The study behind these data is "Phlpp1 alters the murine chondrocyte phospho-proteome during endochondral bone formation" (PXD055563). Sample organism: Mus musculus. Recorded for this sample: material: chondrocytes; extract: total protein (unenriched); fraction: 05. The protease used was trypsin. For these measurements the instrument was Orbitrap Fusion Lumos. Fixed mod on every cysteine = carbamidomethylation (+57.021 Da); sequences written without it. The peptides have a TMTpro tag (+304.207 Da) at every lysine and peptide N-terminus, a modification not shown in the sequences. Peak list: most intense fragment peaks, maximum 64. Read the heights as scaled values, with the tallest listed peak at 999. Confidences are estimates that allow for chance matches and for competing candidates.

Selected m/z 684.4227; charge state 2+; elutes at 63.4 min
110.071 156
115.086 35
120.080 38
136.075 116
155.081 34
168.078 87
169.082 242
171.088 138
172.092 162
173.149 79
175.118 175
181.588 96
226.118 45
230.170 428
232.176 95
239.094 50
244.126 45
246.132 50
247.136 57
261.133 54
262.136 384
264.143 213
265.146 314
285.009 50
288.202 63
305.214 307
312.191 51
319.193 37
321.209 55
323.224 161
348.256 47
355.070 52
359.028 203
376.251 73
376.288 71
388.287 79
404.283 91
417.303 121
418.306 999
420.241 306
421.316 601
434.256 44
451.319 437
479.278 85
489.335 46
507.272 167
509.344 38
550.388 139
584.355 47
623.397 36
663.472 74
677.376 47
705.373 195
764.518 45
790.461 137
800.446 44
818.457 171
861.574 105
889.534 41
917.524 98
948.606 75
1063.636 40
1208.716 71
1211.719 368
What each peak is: y1 (451.32); y2 (550.39); y3 (663.47); y4 (764.52); y5 (861.57); y6 (948.61); b1 (420.24); b2 (507.27); b4 (705.37); b5 (818.46); b6 (917.52); b5-H2O (800.45); a2 (479.28); a4 (677.38); a5 (790.46); a6 (889.53); internal PTL (312.19); whole tag (305.21)
Interpretation: DSPTLVK
Conf.: 99%
Next best: none close
Modified residues: only the fixed ones | Bonds covered: 6 of 6 | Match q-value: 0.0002 | Source protein: Anaphase-promoting complex subunit 1 (Anapc1, P53995) | Location: 809-815 | Organism: Mus musculus | Residues the ladder does not order: none